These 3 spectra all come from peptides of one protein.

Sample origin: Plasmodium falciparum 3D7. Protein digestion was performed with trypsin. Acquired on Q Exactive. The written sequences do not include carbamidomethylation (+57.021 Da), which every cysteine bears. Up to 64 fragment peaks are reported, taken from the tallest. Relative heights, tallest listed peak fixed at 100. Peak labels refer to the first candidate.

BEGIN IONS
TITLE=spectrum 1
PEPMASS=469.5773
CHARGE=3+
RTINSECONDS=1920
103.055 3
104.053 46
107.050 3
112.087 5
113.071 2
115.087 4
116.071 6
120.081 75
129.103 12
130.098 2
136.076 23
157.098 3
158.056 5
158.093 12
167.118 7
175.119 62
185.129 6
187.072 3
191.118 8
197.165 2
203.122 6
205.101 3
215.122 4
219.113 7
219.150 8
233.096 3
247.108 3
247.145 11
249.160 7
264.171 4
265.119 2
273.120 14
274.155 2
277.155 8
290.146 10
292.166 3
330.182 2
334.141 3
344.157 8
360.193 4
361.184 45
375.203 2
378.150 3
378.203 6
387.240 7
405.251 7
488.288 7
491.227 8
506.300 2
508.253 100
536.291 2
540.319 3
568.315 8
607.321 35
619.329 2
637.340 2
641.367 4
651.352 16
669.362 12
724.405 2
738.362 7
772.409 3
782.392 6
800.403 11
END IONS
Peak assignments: 508.25: y4+; 120.08: immonium F; 175.12: y1+; 104.05: immonium M; 361.18: y3+; 607.32: y5+; 136.08: immonium Y; 651.35: b5-H2O+; 273.12: y2-NH3+; 669.36: b5+; 158.09: y1-NH3+; 247.15: internal-VF; 800.40: b6+; 290.15: y2+; 344.16: y3-NH3+; 191.12: internal-FA-CO; 277.16: internal-YL; 219.15: internal-VF-CO; 491.23: y4-NH3+; 568.32: b4+; 738.36: y6+; 249.16: internal-YL-CO; 387.24: b3-H2O+; 405.25: b3+; 219.11: internal-FA; 782.39: b6-H2O+; 378.20: internal-LYT; 112.09: immonium R-NH3; 264.17: a2+; 360.19: internal-LYT-H2O; 641.37: a5+; 334.14: internal-FAD; 292.17: b2+; 247.11: internal-YT-H2O; 205.10: internal-TM-CO; 233.10: internal-TM; 540.32: a4+; 187.07: internal-AD; 772.41: a6+; 265.12: internal-YT; 274.16: b2-H2O+
Peptide: KYLYTMVFADR, almost certain

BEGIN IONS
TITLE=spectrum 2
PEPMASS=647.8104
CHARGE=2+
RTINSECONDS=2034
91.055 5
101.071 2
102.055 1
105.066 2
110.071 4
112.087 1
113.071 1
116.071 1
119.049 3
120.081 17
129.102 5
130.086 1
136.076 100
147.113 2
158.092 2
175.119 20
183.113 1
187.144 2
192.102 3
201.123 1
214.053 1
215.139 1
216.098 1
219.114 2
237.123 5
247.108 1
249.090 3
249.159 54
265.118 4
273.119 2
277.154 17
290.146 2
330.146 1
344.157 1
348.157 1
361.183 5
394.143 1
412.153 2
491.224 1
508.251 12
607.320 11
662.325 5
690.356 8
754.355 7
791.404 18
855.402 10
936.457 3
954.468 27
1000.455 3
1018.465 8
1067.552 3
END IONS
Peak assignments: 136.08: immonium Y; 249.16: a2+; 954.47: y8-CH4SO+; 175.12: y1+; 791.40: y7-CH4SO+; 120.08: immonium F; 277.15: b2+; 508.25: y4+; 607.32: y5+; 855.40: y7+; 1018.47: y8+; 690.36: y6-CH4SO+; 754.36: y6+; 361.18: y3+; 237.12: internal-YT-CO; 265.12: internal-YT; 249.09: internal-TM(ox); 1000.46: y8-H2O+; 1067.55: y9-CH4SO+; 219.11: internal-FA; 412.15: internal-YTM(ox); 158.09: y1-NH3+; 290.15: y2+; 273.12: y2-NH3+; 491.22: y4-NH3+; 344.16: y3-NH3+; 247.11: internal-YT-H2O; 348.16: internal-TM(ox)V; 394.14: internal-YTM(ox)-H2O; 330.15: internal-TM(ox)V-H2O; 112.09: immonium R-NH3
Peptide: YLYTM(ox)VFADR, almost certain

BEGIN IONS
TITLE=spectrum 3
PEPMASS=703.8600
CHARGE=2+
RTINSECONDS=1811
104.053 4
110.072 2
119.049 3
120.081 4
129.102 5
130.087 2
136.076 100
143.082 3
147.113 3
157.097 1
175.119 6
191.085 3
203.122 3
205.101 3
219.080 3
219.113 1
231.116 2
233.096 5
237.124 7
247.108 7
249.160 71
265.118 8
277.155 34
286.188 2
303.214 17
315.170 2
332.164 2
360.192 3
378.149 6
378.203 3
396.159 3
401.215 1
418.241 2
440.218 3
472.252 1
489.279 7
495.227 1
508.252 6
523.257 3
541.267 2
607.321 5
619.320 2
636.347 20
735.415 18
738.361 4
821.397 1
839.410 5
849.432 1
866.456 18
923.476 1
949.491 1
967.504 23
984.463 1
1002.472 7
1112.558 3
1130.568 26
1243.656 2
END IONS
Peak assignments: 136.08: immonium Y; 249.16: a2+; 277.16: b2+; 1130.57: y9+; 967.50: y8+; 636.35: y5+; 735.42: y6+; 866.46: y7+; 303.21: y2+; 265.12: internal-YT; 489.28: y4+; 247.11: internal-YT-H2O; 237.12: internal-YT-CO; 378.15: internal-YTM-H2O; 129.10: y1-H2O+; 233.10: internal-TM; 104.05: immonium M; 120.08: immonium F; 1112.56: y9-H2O+; 203.12: internal-MV-CO; 396.16: internal-YTM; 147.11: y1+; 360.19: internal-LYT-H2O; 378.20: internal-LYT; 523.26: b4-H2O+; 205.10: internal-TM-CO; 440.22: b3+; 332.16: internal-TMV; 418.24: y3+; 286.19: y2-NH3+; 130.09: y1-NH3+; 1243.66: y10+; 619.32: y5-NH3+; 541.27: b4+; 231.12: internal-MV; 495.23: internal-YTMV; 401.22: y3-NH3+; 949.49: y8-H2O+; 472.25: y4-NH3+; 219.11: internal-FA; 849.43: y7-NH3+
Peptide: YLYTMVFADRK, almost certain

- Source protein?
  60S ribosomal protein L38 (PF3D7_1130100, Q8II62).

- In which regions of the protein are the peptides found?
  KYLYTMVFADR (47-57), YLYTMVFADR (48-57), YLYTMVFADRK (48-58).

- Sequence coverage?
  They account for 12 of the protein's 87 residues (14%).